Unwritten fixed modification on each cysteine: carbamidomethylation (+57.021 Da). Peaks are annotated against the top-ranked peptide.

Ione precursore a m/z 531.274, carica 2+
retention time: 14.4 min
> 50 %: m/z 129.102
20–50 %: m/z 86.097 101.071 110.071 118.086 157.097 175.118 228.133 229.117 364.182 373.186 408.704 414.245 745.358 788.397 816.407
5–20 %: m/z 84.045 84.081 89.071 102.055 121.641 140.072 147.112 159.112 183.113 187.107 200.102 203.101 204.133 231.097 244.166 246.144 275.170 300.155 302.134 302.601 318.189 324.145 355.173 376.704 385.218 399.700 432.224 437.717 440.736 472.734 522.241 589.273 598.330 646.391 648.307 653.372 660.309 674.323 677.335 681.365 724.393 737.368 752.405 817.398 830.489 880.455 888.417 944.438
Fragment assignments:
* 129.102 = a_2
* 157.097 = b_2
* 745.358 = b_7
* 414.245 = b_4
* 408.704 = b_8++
* 816.407 = b_8
* 101.071 = immonium Q
* 373.186 = b_7++
* 364.182 = b_7-H2O++
* 229.117 = y_2-NH3
* 118.086 = y_1
* 228.133 = y_2-H2O
* 200.102 = internal-AQ
* 84.045 = immonium Q-NH3
* 472.734 = b_9++
* 681.365 = b_7-CH4SO
* 399.700 = b_8-H2O++
* 246.144 = y_2
* 752.405 = b_8-CH4SO
* 300.155 = y_3-NH3
* 880.455 = b_9-CH4SO
* 598.330 = b_6
* 888.417 = y_8-NH3
* 648.307 = y_6
First choice: GVTRPSM(ox)AQV
P(correct): 99%
Mods: oxidation on M7; Chemical formula: C43H76N14O15S; Monoisotopic mass: 1060.5335 Da; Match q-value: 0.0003; Protein match: MARVEL domain-containing protein (ASPBRDRAFT_33788, A0A1L9U8J0); Protein positions: 166-175; Residues whose order the peaks leave open: G1-V2, T3-R4, P5-S6

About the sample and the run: Sampled organism(s): Aspergillus brasiliensis CBS 101740. Conditions of this sample: strain: CBS 101740; material: conidia; treatment: untreated control; dose: 0 J/cm2. Digest: trypsin. Data acquired on Q Exactive HF.